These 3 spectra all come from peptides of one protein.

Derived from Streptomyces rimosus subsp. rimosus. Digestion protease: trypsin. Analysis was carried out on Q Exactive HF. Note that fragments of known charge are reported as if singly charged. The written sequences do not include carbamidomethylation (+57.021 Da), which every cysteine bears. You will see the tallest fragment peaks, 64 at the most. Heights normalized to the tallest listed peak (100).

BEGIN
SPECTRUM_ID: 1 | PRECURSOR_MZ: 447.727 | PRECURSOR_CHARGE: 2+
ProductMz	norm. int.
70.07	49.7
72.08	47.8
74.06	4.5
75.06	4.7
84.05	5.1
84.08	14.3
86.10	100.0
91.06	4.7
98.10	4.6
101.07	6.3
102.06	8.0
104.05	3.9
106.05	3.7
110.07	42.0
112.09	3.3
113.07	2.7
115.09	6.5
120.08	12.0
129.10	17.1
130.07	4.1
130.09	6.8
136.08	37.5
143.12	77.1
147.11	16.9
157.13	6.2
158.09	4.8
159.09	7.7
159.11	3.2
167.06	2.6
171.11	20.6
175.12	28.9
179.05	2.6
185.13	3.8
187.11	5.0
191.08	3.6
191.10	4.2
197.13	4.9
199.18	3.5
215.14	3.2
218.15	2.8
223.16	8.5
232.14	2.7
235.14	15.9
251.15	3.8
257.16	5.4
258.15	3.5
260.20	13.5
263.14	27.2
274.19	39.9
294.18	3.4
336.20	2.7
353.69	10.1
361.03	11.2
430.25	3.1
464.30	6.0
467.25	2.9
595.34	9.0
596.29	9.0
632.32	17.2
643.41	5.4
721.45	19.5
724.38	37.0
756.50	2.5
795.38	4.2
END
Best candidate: VYGWDVR
Confidence: 90%
Ions assigned: 175.12 = y1, 274.19 = y2, 632.32 = y5, 795.38 = y6, 263.14 = b2, 158.09 = y1-NH3, 257.16 = y2-NH3, 235.14 = a2, 72.08 = imm. V, 112.09 = imm. R-NH3, 136.08 = imm. Y, 159.09 = imm. W

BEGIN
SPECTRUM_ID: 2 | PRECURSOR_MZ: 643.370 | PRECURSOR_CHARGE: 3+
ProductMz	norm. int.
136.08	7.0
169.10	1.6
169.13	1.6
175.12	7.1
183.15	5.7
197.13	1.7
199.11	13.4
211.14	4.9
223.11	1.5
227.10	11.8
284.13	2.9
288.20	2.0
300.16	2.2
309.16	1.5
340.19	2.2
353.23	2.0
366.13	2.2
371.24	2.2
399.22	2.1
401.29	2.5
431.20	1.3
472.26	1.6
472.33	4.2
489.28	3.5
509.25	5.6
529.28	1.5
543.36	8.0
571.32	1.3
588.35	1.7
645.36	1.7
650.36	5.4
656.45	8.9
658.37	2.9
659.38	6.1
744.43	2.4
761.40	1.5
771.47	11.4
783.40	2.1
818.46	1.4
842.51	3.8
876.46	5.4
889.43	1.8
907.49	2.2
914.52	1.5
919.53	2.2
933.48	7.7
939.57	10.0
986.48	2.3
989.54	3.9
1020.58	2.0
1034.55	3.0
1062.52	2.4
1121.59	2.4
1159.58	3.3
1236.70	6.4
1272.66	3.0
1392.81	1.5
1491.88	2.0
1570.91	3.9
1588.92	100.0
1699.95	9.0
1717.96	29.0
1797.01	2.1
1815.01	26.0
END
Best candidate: LPEPVRPAEPADLAALLR
Confidence: 99%
Ions assigned: 175.12 = y1, 288.20 = y2, 401.29 = y3, 472.33 = y4, 543.36 = y5, 656.45 = y6, 771.47 = y7, 842.51 = y8, 939.57 = y9, 1236.70 = y12, 1392.81 = y13, 1588.92 = y15, 1717.96 = y16, 1815.01 = y17, 211.14 = b2, 340.19 = b3, 989.54 = b9, 1272.66 = b12, 1570.91 = y15-H2O, 1699.95 = y16-H2O, 1797.01 = y17-H2O, 183.15 = a2, 169.10 = int PA, 169.13 = int PV-CO, 197.13 = int PV, 199.11 = int PE-CO, 227.10 = int PE, 284.13 = int PAD, 300.16 = int ADL, 353.23 = int PVR, 650.36 = int PVRPAE

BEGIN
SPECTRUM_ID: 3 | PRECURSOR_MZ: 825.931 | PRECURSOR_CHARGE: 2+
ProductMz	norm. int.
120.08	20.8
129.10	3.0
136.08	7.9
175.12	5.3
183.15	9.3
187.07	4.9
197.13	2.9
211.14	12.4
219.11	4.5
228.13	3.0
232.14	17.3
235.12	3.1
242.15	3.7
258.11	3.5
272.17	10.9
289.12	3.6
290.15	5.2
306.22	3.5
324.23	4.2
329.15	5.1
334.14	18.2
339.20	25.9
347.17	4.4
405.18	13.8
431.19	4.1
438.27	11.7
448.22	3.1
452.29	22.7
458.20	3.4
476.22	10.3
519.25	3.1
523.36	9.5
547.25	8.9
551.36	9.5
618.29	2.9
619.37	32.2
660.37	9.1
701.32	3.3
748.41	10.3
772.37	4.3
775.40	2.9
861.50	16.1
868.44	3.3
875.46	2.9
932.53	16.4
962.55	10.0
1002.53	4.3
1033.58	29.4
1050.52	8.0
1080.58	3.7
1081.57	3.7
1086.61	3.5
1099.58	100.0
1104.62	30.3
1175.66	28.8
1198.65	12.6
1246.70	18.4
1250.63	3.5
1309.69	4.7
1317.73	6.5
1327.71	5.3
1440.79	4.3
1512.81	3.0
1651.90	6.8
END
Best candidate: DAFAAAATALEPHLPR
Confidence: 99%
Ions assigned: 175.12 = y1, 272.17 = y2, 619.37 = y5, 748.41 = y6, 861.50 = y7, 932.53 = y8, 1033.58 = y9, 1104.62 = y10, 1175.66 = y11, 1246.70 = y12, 1317.73 = y13, 187.07 = b2, 334.14 = b3, 405.18 = b4, 476.22 = b5, 547.25 = b6, 618.29 = b7, 1086.61 = y10-H2O, 458.20 = b5-H2O, 701.32 = b8-H2O, 772.37 = b9-H2O, 448.22 = a5, 183.15 = int LP-CO, 211.14 = int LP, 219.11 = int AF, 235.12 = int PH, 290.15 = int AFA, 120.08 = imm. F

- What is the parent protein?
  Phosphotransferase enzyme family protein (SRIMR7_08490, A0ABY3YVW7).

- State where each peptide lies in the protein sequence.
  LPEPVRPAEPADLAALLR (101-118), DAFAAAATALEPHLPR (163-178), VYGWDVR (237-243).

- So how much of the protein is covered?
  Coverage 14% (41/296 residues).